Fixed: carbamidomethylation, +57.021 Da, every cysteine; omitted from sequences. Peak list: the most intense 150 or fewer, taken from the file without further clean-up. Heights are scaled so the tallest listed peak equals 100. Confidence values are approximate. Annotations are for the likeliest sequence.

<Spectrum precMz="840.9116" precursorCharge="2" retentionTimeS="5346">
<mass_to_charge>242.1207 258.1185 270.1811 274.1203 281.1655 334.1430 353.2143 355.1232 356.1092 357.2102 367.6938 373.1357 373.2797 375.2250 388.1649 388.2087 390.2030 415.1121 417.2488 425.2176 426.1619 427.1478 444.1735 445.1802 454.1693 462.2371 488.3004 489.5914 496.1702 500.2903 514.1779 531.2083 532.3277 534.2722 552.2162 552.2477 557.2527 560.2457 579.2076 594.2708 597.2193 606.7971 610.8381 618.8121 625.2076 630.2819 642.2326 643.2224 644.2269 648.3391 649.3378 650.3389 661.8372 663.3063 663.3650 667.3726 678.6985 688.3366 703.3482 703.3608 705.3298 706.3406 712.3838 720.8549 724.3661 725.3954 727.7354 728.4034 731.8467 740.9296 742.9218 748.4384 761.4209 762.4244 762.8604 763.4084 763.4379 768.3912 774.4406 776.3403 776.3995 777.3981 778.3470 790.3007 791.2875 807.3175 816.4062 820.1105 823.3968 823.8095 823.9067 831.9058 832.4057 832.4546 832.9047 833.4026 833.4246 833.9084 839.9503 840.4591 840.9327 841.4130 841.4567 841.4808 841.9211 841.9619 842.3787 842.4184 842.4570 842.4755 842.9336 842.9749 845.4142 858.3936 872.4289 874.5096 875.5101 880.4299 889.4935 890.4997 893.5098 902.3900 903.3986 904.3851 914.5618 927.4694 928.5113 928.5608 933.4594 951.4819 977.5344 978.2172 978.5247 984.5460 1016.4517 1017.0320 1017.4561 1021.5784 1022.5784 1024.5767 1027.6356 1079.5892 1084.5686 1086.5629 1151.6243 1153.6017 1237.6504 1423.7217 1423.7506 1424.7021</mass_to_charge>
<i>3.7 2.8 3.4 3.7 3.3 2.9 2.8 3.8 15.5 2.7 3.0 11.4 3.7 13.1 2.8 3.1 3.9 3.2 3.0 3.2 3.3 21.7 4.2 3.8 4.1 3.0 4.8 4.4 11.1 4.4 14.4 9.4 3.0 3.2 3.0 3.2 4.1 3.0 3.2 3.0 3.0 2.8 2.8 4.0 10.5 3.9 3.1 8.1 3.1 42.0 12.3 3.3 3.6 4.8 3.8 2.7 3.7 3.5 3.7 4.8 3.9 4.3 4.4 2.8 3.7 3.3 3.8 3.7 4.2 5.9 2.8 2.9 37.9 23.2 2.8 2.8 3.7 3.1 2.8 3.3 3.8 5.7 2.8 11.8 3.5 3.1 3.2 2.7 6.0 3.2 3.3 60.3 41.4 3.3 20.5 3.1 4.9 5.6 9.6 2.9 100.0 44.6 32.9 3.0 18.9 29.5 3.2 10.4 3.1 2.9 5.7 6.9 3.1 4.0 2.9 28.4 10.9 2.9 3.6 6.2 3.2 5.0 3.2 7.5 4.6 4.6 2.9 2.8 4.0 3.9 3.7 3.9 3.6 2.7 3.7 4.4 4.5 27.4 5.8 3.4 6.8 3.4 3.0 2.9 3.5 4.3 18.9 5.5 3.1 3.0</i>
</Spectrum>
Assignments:
375.2250  y3 +IDK
648.3391  y5 +CL
761.4209  y6 +I
874.5096  y7 +L
1021.5784  y8 +F
1237.6504  y10 +SE
1423.7217  y12 +DA
373.1357  b3 +QED
444.1735  b4 +A
531.2083  b5 +S
807.3175  b7 +EF
357.2102  y3-H2O
703.3608  y12-H2O++
355.1232  b3-H2O
356.1092  b3-NH3
426.1619  b4-H2O
427.1478  b4-NH3
514.1779  b5-NH3
642.2326  b6-H2O
643.2224  b6-NH3
902.3900  b8-H2O
1016.4517  b9-NH3
831.9058  parent-H2O++
274.1203  int. IC
390.2030  int. EFL
500.2903  int. LICL
534.2722  int. FLIC
644.2269  b6-NH3 M+1
649.3378  y5 M+1
650.3389  y5 M+2
762.4244  y6 M+1
832.4057  parent-H2O++ M+1
832.9047  parent-H2O++ M+2
833.4026  parent-H2O++ M+3
875.5101  y7 M+1
903.3986  b8-H2O M+1
1017.4561  b9-NH3 M+1
1022.5784  y8 M+1
Peptide call: QEDASEFLICLIDK, very high
Calculated monoisotopic mass: 1679.8076 Da
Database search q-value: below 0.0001

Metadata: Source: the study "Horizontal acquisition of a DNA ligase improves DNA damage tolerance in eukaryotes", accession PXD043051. The sample material stems from Adineta vaga. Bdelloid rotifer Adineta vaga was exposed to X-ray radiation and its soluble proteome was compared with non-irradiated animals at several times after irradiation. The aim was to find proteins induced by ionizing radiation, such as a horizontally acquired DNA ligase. Experimental condition: material: whole animal soluble protein extract. The proteins underwent trypsin digestion. Measurements were performed with timsTOF Pro as the instrument.